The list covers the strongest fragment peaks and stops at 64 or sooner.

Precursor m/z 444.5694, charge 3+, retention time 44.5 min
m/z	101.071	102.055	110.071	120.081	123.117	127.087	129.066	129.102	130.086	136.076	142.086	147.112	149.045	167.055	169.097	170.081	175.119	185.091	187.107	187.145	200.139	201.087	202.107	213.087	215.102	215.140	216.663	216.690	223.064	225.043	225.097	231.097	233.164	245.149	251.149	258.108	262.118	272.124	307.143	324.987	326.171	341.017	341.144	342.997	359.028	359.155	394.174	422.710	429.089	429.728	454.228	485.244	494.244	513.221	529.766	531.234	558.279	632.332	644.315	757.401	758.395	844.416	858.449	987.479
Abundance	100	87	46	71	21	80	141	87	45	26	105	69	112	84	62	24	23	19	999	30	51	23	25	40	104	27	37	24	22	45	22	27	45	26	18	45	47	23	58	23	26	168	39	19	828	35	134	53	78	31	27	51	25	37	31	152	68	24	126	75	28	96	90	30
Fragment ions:
m/z 175.119: y1
m/z 632.332: y5
m/z 844.416: y7
m/z 422.710: y7++
m/z 233.164: a2
m/z 102.055: immonium E
m/z 120.081: immonium F
Ranking:
#1 IFNIPDEKEAR (90%)
PTMs: none; Formula: C59H94N16O19; Mass error: -1.3 ppm; Matched intensity: 8%; Bonds covered: 3 of 10; Order taken from the database: I1-I4, P5-D6, E7-A10
Probable co-eluting peptide: DVGAETLLHSC[+57.0215]K, charge 3, m/z 443.89; its peaks: y1 147.112, b2 215.102, b3 272.124, y2 307.143, y3 394.174, y4 531.234, y5 644.315, y6 757.401, y7 858.449

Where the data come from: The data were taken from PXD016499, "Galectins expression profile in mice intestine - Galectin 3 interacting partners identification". This sample is of Mus musculus origin. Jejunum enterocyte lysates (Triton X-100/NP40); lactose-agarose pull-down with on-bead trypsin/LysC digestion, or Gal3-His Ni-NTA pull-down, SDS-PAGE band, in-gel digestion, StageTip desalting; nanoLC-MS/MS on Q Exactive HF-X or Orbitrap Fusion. Proteolysis: trypsin. The experiment used HCD for fragmentation.